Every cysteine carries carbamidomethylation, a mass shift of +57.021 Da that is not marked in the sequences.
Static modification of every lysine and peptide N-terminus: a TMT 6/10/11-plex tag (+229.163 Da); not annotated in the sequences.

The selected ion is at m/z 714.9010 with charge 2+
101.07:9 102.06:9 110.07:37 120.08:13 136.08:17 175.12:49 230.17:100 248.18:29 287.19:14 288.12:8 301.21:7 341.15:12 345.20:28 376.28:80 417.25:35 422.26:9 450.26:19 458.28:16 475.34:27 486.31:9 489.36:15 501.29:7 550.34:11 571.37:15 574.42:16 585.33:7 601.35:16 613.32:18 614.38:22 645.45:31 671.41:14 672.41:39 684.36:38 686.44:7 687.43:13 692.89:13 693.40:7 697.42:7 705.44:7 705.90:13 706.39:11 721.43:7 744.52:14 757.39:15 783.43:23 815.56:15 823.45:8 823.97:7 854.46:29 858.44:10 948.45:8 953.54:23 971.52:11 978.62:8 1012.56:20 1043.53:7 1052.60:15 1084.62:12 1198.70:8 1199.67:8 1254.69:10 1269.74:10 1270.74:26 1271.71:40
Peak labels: [(175.12, "y1 +R"), (417.25, "y3 +LE"), (757.39, "y6 +PQD"), (858.44, "y7 +T"), (971.52, "y8 +L"), (345.20, "b1 +D"), (458.28, "b2 +I"), (571.37, "b3 +L"), (672.41, "b4 +T"), (1012.56, "b7 +PQD"), (1254.69, "b9 +LE"), (705.90, "precursor-H2O^2+"), (706.39, "precursor-NH3^2+"), (341.15, "int(PQD)"), (101.07, "immonium Q"), (102.06, "immonium E"), (230.17, "whole tag")]
Candidate peptides:
1) DILTPQDLER (confidence 99%)
Molecular formula: C59[13C]4H106N15[15N]O21; Calculated mass: 1427.7823 Da; Explained intensity: 34%; Bonds covered: 6 of 9; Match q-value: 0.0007; Neutral mass: 1427.787 Da; Residues whose order the peaks leave open: P5-D7, L8-E9
Apparently also in the isolation window: GYYAVAVVK/2 at m/z 714.44, with y1 376.28, b2 450.26, y2 475.34, y3 574.42, b3 613.32, y4 645.45, b4 684.36, y5 744.52, b5 783.43, y6 815.56, b6 854.46, b7 953.54, y7 978.62, b8 1052.60

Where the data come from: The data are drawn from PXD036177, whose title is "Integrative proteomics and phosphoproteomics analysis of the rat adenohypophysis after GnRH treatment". In terms of species, the sample is from Rattus norvegicus. Sample details: material: adenohypophysis; multiplexed conditions: negative control and GnRH (gonadorelin) treated. Proteins were cut into peptides with trypsin. Acquired on Q Exactive HF with HCD.